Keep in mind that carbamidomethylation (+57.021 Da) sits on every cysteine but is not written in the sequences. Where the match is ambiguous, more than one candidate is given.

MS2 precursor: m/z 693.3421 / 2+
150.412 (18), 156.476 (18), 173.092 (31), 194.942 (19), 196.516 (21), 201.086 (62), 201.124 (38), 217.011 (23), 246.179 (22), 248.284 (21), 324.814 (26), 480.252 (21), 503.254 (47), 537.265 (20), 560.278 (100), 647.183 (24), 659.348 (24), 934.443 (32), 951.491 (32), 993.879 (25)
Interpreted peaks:
| m/z | ion |
|---|---|
| 201.086 | b2 |
| 503.254 | y9-NH3++ |
| 951.491 | y8 |
| 173.092 | a2 |
| 246.179 | y2 |
Putative peptide: AEYACVLAFDVK, probable, 90%
Elemental formula: C63H96N14O19S; Theoretical neutral mass: 1384.6697 Da; Precursor error: -0.0 ppm; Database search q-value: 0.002; Protein: Eukaryotic translation initiation factor 5B (iffb-1, G5EGT7); Residues: 883-894; Species: Caenorhabditis elegans

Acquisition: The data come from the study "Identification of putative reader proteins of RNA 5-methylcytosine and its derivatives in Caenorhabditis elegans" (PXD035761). Sampled organism(s): Caenorhabditis elegans. Conditions of this sample: material: whole worm lysate, RNA bait pulldown; time: gravid adult; medium: NGM plates with E. coli HB101. Digestion was done with trypsin. Run on Q Exactive. Fragment peaks have been charge-reduced to 1+ wherever their charge could be determined.